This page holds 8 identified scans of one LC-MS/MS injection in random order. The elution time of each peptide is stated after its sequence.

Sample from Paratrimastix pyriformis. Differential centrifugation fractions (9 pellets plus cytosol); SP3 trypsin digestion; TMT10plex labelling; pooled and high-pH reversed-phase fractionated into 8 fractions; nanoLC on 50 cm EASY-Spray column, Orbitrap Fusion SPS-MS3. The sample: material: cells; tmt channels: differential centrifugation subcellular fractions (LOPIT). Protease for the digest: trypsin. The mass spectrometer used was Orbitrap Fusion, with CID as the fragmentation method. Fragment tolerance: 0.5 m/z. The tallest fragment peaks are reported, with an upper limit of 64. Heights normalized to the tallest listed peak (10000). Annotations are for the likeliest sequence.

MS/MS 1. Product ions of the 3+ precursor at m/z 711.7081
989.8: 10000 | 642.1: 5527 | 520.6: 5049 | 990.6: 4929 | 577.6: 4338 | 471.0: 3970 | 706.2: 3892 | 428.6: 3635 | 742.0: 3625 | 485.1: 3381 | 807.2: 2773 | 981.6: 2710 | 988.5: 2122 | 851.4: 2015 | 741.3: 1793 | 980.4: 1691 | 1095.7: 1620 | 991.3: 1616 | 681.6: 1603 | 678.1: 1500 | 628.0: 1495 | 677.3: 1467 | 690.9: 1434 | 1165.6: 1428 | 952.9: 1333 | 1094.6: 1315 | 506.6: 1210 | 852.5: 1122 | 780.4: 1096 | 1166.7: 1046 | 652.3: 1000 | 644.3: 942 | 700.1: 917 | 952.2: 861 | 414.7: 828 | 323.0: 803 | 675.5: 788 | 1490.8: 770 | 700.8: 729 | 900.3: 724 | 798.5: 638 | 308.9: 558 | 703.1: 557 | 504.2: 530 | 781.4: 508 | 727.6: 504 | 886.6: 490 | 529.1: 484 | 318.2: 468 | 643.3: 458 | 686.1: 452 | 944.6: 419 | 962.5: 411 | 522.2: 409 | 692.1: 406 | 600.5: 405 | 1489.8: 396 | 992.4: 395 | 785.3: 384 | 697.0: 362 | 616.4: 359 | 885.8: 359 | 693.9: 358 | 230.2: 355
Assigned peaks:
652.3 → y4
780.4 → y5 +Q
851.4 → y6 +A
1094.6 → y8 +NE
1165.6 → y9 +A
697.0 → y11(2+) +NI
1489.8 → y12 +P
644.3 → b2 +(+229.16)-GK(+229.16)
323.0 → b2(2+)
428.6 → b4(2+) +PN
485.1 → b5(2+) +I
520.6 → b6(2+) +A
577.6 → b7(2+) +N
642.1 → b8(2+) +E
677.3 → b9(2+) +A
807.2 → b11(2+) +QM
900.3 → b12(2+) +W
318.2 → y2-17
504.2 → y3-17
741.3 → b10(2+) or b3
980.4 → y7 or b13(2+)
781.4 → y5 M+1
852.5 → y6 M+1
1166.7 → y9 M+1
Potential peptides:
1) (+229.16)-GK(+229.16)PNIANEAQMWC(+57.02)R (99%)
RT: 85.0 min

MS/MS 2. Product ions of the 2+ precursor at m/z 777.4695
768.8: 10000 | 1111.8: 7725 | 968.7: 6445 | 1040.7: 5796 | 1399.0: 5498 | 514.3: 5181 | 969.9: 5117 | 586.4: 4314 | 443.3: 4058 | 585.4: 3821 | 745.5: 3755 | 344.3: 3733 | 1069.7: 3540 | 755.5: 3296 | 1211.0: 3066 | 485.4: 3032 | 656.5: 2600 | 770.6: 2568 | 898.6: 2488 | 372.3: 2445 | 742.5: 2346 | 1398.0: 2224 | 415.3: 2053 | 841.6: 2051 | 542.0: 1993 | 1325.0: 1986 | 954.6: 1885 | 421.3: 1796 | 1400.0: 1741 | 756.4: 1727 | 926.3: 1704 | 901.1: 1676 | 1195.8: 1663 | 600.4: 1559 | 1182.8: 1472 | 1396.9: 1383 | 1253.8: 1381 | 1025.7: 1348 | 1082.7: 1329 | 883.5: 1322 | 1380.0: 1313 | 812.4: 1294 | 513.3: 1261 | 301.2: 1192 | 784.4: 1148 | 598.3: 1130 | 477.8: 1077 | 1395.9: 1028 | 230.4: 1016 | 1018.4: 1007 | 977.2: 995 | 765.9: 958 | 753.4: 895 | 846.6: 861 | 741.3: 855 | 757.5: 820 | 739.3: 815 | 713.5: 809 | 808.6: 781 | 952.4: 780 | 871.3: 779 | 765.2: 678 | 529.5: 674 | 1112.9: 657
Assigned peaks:
529.5 → y5
600.4 → y6 +A
713.5 → y7 +L
770.6 → y8 +G
898.6 → y9 +Q
485.4 → y10(2+) +A
1040.7 → y11 +A
1111.8 → y12 +A
344.3 → b1 +(+229.16)-N
443.3 → b2 +V
514.3 → b3 +A
585.4 → b4 +A
656.5 → b5 +A
784.4 → b6 +Q
841.6 → b7 +G
954.6 → b8 +L
1025.7 → b9 +A
1082.7 → b10 +G
1195.8 → b11 +L
1380.0 → b13 +LA
415.3 → a2
768.8 → parent-18(2+)
1112.9 → y12 M+1
Potential peptides:
1) (+229.16)-NVAAAQGLAGLLAR (99%)
RT: 117.1 min

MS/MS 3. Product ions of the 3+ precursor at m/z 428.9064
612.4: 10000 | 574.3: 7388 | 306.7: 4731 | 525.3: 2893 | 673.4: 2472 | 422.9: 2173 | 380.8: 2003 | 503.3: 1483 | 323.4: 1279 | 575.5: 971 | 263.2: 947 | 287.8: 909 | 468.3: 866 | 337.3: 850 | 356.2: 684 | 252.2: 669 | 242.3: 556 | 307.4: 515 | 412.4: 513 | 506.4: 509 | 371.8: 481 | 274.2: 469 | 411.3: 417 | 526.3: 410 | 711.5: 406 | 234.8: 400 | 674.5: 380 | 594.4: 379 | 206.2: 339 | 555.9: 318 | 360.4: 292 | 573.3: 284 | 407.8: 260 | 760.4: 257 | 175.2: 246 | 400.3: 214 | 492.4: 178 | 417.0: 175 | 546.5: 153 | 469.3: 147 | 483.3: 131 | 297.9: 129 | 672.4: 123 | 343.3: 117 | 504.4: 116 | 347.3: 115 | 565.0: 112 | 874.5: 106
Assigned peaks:
175.2 → y1 +R
274.2 → y2 +V
411.3 → y3 +H
206.2 → y3(2+)
468.3 → y4 +G
234.8 → y4(2+)
525.3 → y5 +G
263.2 → y5(2+)
612.4 → y6 +S
306.7 → y6(2+)
711.5 → y7 +V
356.2 → y7(2+)
343.3 → b1 +(+229.16)-L
503.3 → b2 +C(+57.02)
574.3 → b3 +A
287.8 → b3(2+)
673.4 → b4 +V
337.3 → b4(2+)
760.4 → b5 +S
380.8 → b5(2+)
874.5 → b7 +GG
506.4 → b8(2+) +H
555.9 → b9(2+) +V
594.4 → y6-18
371.8 → b5-18(2+)
400.3 → b6-18(2+)
422.9 → parent-18(3+)
469.3 → y4 M+1
504.4 → b2 M+1
526.3 → y5 M+1
575.5 → b3 M+1
674.5 → b4 M+1
Potential peptides:
1) (+229.16)-LC(+57.02)AVSGGHVR (99%)
RT: 47.8 min

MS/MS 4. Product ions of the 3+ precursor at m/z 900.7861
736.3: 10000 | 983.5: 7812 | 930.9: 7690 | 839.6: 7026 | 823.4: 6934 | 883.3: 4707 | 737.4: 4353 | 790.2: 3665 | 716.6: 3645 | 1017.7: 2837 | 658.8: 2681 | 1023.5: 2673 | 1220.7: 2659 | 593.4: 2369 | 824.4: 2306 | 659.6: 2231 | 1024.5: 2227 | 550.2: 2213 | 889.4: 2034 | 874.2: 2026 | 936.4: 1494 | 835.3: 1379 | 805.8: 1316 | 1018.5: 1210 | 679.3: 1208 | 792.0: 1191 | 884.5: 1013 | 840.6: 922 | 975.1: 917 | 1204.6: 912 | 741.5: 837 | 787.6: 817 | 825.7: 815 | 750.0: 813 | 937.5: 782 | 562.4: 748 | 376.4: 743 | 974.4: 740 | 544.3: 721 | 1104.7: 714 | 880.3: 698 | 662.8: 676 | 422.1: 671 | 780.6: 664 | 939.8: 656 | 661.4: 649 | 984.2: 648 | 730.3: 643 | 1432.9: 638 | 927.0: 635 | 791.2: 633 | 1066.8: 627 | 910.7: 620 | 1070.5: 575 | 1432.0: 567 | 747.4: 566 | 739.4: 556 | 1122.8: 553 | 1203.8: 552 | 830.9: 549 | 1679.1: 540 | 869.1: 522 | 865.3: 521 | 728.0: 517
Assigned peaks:
422.1 → y3 +C(+57.02)SR
550.2 → y4 +Q
679.3 → y5 +E
736.3 → y6 +G
823.4 → y7 +S
936.4 → y8 +I
1023.5 → y9 +S
1104.7 → b8
1203.8 → b9 +V
1432.0 → b11 +LD
716.6 → b11(2+)
790.2 → b12(2+) +F
839.6 → b13(2+) +V
883.3 → b14(2+) +S
939.8 → b15(2+) +I
661.4 → y5-18
874.2 → b14-18(2+)
983.5 → y18(2+) or b16(2+)
737.4 → y6 M+1
824.4 → y7 M+1
937.5 → y8 M+1
Potential peptides:
1) (+229.16)-FEETPAISVLDFVSISGEQC(+57.02)SR (99%)
RT: 163.9 min

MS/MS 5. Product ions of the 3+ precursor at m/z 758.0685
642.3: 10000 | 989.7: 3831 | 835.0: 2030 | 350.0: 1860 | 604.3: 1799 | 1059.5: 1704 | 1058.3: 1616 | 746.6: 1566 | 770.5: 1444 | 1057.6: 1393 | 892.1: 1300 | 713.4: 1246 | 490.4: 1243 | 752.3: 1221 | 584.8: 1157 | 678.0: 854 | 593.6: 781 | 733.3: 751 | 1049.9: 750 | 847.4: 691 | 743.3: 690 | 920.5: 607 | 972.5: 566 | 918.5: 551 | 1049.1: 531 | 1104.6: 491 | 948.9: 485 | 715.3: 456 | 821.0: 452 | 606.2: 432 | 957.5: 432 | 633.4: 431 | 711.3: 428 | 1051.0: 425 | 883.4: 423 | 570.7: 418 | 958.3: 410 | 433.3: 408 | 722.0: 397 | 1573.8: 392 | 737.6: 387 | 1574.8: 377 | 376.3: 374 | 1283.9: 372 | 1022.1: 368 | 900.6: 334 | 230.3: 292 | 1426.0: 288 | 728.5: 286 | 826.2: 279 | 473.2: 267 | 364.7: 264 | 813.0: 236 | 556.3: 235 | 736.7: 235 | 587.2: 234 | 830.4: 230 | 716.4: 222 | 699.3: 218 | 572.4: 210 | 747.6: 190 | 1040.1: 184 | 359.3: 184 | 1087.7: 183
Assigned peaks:
376.3 → y1 +K(+229.16)
433.3 → y2 +G
490.4 → y3 +G
604.3 → y4 +N
733.3 → y5 +E
847.4 → y6 +N
918.5 → y7 +A
989.7 → y8 +A
1104.6 → y9 +D
957.5 → y16(2+)
473.2 → b2 +(+229.16)-EN
572.4 → b3 +V
728.5 → b4 +R
364.7 → b4(2+)
584.8 → b8(2+)
642.3 → b9(2+) +D
678.0 → b10(2+) +A
713.4 → b11(2+) +A
770.5 → b12(2+) +N
835.0 → b13(2+) +E
892.1 → b14(2+) +N
920.5 → b15(2+) +G
830.4 → y6-17
972.5 → y8-17
711.3 → b4-17
752.3 → parent-18(3+)
Potential peptides:
1) (+229.16)-ENVRPTLEDAANENGGK(+229.16) (99%)
RT: 66.8 min

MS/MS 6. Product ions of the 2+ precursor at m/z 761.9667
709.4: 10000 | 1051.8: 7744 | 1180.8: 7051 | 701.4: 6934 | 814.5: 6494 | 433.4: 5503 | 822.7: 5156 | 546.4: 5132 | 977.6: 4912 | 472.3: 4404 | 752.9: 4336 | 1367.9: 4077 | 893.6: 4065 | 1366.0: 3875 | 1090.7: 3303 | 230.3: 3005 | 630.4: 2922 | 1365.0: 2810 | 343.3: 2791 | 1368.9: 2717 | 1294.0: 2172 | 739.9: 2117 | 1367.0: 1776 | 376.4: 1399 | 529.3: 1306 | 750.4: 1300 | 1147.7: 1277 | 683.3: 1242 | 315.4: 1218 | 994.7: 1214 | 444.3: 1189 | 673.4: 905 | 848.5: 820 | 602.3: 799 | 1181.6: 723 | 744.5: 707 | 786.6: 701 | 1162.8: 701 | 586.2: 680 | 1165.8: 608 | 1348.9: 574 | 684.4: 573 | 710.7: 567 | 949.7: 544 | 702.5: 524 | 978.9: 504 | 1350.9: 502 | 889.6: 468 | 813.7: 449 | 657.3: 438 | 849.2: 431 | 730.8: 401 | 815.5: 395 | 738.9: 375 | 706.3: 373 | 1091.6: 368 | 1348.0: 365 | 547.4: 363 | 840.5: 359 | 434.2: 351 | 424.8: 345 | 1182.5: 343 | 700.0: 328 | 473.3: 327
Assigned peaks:
376.4 → y1 +K(+229.16)
433.4 → y2 +G
546.4 → y3 +L
709.4 → y4 +Y
822.7 → y5 +I
893.6 → y6 +A
994.7 → y7 +T
1051.8 → y8 +G
1180.8 → y9 +E
343.3 → b1 +(+229.16)-I
472.3 → b2 +E
529.3 → b3 +G
630.4 → b4 +T
701.4 → b5 +A
814.5 → b6 +I
977.6 → b7 +Y
1090.7 → b8 +L
1147.7 → b9 +G
1162.8 → y9-18
683.3 → b5-18
315.4 → a1
444.3 → a2
602.3 → a4
673.4 → a5
752.9 → parent-18(2+)
434.2 → y2 M+1
473.3 → b2 M+1
547.4 → y3 M+1
684.4 → b5-18 M+1
702.5 → b5 M+1
815.5 → b6 M+1
1091.6 → b8 M+1
1181.6 → y9 M+1
Potential peptides:
1) (+229.16)-IEGTAIYLGK(+229.16) (99%)
RT: 109.2 min

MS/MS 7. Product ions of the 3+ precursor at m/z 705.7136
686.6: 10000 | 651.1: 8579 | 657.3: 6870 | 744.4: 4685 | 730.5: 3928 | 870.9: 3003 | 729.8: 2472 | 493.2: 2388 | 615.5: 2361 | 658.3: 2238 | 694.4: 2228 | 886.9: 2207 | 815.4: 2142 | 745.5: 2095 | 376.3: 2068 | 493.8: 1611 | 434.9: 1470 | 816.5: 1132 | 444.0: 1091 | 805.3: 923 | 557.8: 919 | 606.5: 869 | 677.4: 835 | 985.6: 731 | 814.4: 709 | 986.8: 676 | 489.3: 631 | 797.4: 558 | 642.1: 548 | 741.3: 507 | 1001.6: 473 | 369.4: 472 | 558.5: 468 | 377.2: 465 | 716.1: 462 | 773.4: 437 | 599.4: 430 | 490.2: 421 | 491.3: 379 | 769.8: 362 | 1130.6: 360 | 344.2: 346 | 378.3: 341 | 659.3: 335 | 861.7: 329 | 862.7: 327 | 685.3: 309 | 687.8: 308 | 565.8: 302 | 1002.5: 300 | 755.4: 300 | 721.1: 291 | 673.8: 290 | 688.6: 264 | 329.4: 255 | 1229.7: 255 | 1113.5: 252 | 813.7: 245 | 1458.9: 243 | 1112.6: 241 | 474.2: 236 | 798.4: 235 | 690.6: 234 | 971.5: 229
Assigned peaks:
376.3 → y4
489.3 → y5 +I
657.3 → y7 +PA
744.4 → y8 +S
815.4 → y9 +A
444.0 → y10(2+) +A
1001.6 → y11 +D
1130.6 → y12 +E
565.8 → y12(2+)
599.4 → b4
773.4 → b6 +SS
985.6 → b8 +LV
651.1 → b11(2+) +EDA
1458.9 → b13 +AS
729.8 → b13(2+)
870.9 → b16(2+) +PAI
797.4 → y9-18
755.4 → b6-18
677.4 → b12-18(2+)
721.1 → b13-18(2+)
805.3 → b15-18(2+)
861.7 → b16-18(2+)
606.5 → b10-18(2+) or y13-18(2+)
615.5 → y13(2+) or b10(2+)
686.6 → b12(2+) or b5
377.2 → y4 M+1
658.3 → y7 M+1
745.5 → y8 M+1
816.5 → y9 M+1
1002.5 → y11 M+1
Potential peptides:
1) (+229.16)-VAAQSSLVEDAASPAIGGSR (99%)
RT: 97.9 min

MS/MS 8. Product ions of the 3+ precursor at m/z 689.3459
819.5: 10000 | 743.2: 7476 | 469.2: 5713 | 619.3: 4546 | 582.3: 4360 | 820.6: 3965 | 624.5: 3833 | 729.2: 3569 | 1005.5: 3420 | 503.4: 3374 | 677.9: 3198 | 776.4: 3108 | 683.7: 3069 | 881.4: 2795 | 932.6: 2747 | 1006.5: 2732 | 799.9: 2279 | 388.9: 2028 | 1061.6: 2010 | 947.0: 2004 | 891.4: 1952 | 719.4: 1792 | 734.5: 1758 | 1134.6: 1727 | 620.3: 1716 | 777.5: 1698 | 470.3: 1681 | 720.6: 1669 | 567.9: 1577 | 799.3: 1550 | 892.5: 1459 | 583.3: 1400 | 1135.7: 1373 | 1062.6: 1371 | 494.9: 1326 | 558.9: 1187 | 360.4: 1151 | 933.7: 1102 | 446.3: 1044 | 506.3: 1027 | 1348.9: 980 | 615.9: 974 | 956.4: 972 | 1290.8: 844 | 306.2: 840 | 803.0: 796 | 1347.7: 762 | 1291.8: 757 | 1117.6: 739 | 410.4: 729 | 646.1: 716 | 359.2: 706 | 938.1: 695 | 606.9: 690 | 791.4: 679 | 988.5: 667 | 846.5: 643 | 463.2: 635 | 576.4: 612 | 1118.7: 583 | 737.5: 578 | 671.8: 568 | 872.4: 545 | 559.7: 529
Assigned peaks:
306.2 → y2 +MR
469.2 → y3 +Y
582.3 → y4 +I
719.4 → y5 +H
360.4 → y5(2+)
776.4 → y6 +G
388.9 → y6(2+)
891.4 → y7 +D
446.3 → y7(2+)
1005.5 → y8 +N
503.4 → y8(2+)
1134.6 → y9 +E
567.9 → y9(2+)
624.5 → y10(2+) +L
359.2 → b1 +(+229.16)-E
506.3 → b2 +F
619.3 → b3 +L
819.5 → b5 +AE
932.6 → b6 +L
1061.6 → b7 +E
1290.8 → b9 +ND
646.1 → b9(2+)
1347.7 → b10 +G
743.2 → b11(2+) +H
799.9 → b12(2+) +I
881.4 → b13(2+) +Y
988.5 → y8-17
558.9 → y9-18(2+)
683.7 → parent-18(3+)
470.3 → y3 M+1
583.3 → y4 M+1
620.3 → b3 M+1
777.5 → y6 M+1
820.6 → b5 M+1
933.7 → b6 M+1
1006.5 → y8 M+1
1062.6 → b7 M+1
1135.7 → y9 M+1
1291.8 → b9 M+1
Potential peptides:
1) (+229.16)-EFLAELENDGHIYMR (99%)
RT: 122.7 min